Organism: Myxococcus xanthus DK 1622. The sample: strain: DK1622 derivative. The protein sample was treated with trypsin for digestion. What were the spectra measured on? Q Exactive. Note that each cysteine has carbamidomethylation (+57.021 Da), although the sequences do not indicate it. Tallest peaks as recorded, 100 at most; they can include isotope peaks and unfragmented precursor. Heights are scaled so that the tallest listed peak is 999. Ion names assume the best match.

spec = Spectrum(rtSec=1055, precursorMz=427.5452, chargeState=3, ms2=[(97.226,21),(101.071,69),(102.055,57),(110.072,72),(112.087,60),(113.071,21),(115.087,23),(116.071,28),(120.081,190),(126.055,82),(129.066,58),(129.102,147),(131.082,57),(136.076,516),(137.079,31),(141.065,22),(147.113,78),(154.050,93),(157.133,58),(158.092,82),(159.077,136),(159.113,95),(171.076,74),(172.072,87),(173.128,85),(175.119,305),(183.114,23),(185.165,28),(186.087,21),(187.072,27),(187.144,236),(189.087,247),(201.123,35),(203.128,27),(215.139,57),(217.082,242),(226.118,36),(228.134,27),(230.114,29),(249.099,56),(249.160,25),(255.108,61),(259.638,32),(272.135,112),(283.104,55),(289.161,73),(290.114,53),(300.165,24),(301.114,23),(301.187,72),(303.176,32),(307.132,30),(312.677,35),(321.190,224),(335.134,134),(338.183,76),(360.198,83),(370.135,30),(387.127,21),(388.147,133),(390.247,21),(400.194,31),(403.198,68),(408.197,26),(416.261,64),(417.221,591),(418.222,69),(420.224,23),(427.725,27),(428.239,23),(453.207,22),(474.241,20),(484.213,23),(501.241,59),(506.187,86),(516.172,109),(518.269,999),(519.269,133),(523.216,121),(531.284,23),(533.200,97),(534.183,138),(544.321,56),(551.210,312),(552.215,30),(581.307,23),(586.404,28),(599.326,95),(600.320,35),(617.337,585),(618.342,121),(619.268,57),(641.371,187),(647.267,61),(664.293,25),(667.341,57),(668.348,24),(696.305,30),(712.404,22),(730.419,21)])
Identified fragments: 101.071 internal GA-CO | 102.055 immonium E | 112.087 immonium R-NH3 | 129.066 internal GA | 131.082 internal TG-CO | 136.076 immonium Y | 137.079 immonium Y isotope | 141.065 internal TG-H2O | 158.092 y1-NH3 | 159.077 internal TG | 172.072 internal GN | 173.128 internal VT-CO | 175.119 y1 | 183.114 internal VT-H2O | 186.087 internal AN | 187.072 internal EG | 189.087 a2 | 201.123 internal VT | 217.082 b2 | 230.114 internal TGA | 259.638 y5++ | 272.135 y2-NH3 | 283.104 internal EGN-H2O | 289.161 y2 | 300.165 y6-H2O++ | 301.114 internal EGN | 335.134 internal GNY | 360.198 y3 | 370.135 b4-H2O | 388.147 b4 | 400.194 y4-NH3 | 417.221 y4 | 418.222 y4 isotope | 501.241 y5-NH3 | 518.269 y5 | 519.269 y5 isotope | 523.216 a5 | 533.200 b5-H2O | 534.183 b5-NH3 | 551.210 b5 | 552.215 b5 isotope | 599.326 y6-H2O | 617.337 y6 | 618.342 y6 isotope | 647.267 b6-NH3 | 664.293 b6 | 712.404 y7-H2O | 730.419 y7
Matches:
  SEGNYIVTGANR - very high, 99%
Modified residues: none
Theoretical neutral mass: 1279.6157 Da
Precursor mass error: -1.5 ppm
Share of listed intensity explained: 67%
Bond coverage: 9 of 11
Species: Myxococcus xanthus
Neutral mass: 1279.614 Da
Order not fixed by the main ion series: S1-E2, G3-N4